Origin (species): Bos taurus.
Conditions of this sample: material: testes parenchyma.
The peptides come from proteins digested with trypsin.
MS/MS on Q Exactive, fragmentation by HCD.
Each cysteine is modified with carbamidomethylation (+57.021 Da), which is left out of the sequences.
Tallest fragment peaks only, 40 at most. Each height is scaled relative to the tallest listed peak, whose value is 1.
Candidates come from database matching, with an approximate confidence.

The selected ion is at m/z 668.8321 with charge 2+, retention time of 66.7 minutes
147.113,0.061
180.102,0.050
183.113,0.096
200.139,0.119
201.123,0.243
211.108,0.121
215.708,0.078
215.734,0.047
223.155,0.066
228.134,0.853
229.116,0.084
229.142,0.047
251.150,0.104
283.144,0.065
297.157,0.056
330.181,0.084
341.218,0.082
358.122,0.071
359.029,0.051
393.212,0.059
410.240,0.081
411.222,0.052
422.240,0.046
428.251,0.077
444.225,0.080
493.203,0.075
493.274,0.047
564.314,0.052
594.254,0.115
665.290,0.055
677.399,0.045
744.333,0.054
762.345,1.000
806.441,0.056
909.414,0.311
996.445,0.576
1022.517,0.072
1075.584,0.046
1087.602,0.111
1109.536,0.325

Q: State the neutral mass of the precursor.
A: 1335.650 Da; that is (m/z − 1.00728) times 2.

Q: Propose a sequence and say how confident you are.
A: LNISFPATGCQ(+0.98)K (0.98)

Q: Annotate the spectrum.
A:
147.113 y1
493.203 y4
594.254 y5
665.290 y6
762.345 y7
909.414 y8
996.445 y9
1109.536 y10
228.134 b2
341.218 b3
428.251 b4
744.333 y7-H2O
211.108 b2-NH3
410.240 b4-H2O
411.222 b4-NH3
200.139 a2
183.113 int. IS-H2O
201.123 int. IS

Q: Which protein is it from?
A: Small ribosomal subunit protein eS6 (RPS6, Q5E995), residues 3 to 14 (not unique: other genes encoding it, 3).

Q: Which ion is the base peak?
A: m/z 762.345 is due to y7, that is, the last 7 residues (PATGCQK), charge 1+.